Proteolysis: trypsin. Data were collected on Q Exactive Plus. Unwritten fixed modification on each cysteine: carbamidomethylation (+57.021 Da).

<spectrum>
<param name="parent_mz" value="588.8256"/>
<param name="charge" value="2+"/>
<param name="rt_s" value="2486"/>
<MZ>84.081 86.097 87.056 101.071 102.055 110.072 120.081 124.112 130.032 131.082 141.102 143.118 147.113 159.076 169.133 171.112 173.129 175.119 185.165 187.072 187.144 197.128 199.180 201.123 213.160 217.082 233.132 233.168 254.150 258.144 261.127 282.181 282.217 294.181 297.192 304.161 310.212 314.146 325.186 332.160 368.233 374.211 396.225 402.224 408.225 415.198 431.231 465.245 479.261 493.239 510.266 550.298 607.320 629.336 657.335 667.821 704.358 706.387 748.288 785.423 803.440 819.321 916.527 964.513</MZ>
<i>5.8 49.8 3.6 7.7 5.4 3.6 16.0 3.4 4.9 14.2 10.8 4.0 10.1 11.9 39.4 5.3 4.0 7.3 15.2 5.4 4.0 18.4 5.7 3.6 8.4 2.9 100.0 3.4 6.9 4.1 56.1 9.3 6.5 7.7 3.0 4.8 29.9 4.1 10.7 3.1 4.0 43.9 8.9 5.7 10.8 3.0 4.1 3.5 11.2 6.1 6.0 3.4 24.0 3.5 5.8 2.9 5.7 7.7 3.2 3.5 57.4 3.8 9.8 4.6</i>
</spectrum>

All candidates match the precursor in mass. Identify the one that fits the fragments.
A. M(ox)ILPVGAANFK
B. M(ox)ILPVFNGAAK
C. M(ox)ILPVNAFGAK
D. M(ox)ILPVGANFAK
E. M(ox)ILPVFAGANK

Option A. Totals of matched b and y ions: 13 for A, 9 for B, 9 for C, 11 for D and 9 for E.

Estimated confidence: 0.99
Annotated peaks: 233.132 [a2], 803.440 [y8], 261.127 [b2], 86.097 [L/I immonium], 374.211 [b3], 310.212 [b3-CH4SO], 607.320 [y6], 197.128 [b2-CH4SO], 120.081 [F immonium], 479.261 [y4], 408.225 [y3], 325.186 [int(PVGA)], 147.113 [y1], 916.527 [y9], 396.225 [int(PVGAA)], 294.181 [y2], 706.387 [y7], 254.150 [int(PVG)], 510.266 [int(PVGAAN)], 84.081 [K-NH3 immonium], 402.224 [y8++], 304.161 [y6++], 314.146 [int(GAAN)], 87.056 [N immonium], 550.298 [y5]